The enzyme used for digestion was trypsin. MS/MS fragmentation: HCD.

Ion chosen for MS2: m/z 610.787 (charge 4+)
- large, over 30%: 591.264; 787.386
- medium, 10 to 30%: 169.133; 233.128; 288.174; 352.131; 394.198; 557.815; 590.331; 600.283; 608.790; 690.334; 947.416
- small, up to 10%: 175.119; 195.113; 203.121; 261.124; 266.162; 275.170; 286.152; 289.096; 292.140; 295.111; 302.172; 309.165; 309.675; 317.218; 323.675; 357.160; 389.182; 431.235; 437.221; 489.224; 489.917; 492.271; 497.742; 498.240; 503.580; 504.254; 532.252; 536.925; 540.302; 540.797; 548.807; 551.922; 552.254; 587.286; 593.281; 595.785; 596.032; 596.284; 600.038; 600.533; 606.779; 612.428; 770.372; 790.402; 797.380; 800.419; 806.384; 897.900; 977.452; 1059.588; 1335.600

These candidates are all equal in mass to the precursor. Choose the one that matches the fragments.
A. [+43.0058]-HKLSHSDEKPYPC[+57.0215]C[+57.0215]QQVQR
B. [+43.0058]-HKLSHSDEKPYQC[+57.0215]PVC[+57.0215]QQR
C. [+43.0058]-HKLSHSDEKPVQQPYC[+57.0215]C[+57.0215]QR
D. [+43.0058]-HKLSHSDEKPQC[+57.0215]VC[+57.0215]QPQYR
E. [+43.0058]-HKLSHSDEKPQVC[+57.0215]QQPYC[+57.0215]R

B: [+43.0058]-HKLSHSDEKPYQC[+57.0215]PVC[+57.0215]QQR. Count the b and y ions that match: 7 for A, 14 for B, 7 for C, 7 for D and 7 for E.

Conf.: 99%
Assignments: 175.119 = y1, 233.128 = internal PY-28, 261.124 = internal PY, 286.152 = y2-17, 289.096 = internal QC[+57.0215], 292.140 = b2-17, 309.165 = b2, 323.675 = b5(2+), 357.160 = internal C[+57.0215]PV, 389.182 = internal PYQ, 394.198 = y6(2+), 431.235 = y3, 489.224 = b8(2+), 551.922 = b13(3+), 552.254 = b13(3+) iso1, 591.264 = y4, 593.281 = b10-17(2+), 690.334 = y5, 787.386 = y6, 897.900 = y14(2+), 947.416 = y7, 977.452 = b8, 1335.600 = y10